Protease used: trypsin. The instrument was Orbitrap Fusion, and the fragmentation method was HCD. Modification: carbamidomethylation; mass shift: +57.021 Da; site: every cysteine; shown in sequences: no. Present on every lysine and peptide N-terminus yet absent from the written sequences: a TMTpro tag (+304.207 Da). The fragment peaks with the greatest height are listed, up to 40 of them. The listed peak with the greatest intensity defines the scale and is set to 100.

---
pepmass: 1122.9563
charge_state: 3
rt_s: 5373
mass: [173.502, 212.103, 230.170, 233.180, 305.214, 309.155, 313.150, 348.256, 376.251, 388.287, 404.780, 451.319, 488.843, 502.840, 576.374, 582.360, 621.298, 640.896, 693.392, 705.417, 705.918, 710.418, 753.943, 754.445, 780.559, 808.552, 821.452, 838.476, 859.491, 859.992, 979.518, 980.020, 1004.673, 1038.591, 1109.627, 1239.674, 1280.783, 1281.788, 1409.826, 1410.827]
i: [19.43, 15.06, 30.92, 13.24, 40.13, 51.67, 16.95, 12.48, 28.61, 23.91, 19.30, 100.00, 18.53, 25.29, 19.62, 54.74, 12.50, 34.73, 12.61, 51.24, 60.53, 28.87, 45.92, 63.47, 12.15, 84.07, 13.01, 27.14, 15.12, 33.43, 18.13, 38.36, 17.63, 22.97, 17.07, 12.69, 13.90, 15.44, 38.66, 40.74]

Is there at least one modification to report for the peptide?
Nope.

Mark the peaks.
{"y1": 451.319, "y2": 582.360, "y3": 710.418, "y4": 838.476, "y6": 1038.591, "y7": 1109.627, "y15^2": 979.518, "b1": 376.251, "b2": 808.552, "b2^2": 404.780, "b4": 1004.673, "b4^2": 502.840, "b5^2": 576.374, "b6": 1280.783, "b6^2": 640.896, "b7": 1409.826, "b7^2": 705.417, "b8^2": 753.943, "b10^2": 859.491, "y3-17": 693.392, "y4-17": 821.452, "a1": 348.256, "a2": 780.559, "internal-PN": 212.103, "internal-PPN": 309.155, "internal-NPT": 313.150, "internal-PPNPTN": 621.298, "intact tag": 305.214, "b7^2+i": 705.918, "b8^2+i": 754.445, "y15^2+i": 980.020, "b6+i": 1281.788, "b7+i": 1410.827}

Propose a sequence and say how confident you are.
{"AKPVFEEPPNPTNVEASLQQMK": "firm, 99%"}

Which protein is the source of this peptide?
Tropomodulin-2 (Tmod2, P70566), residues 172 to 193.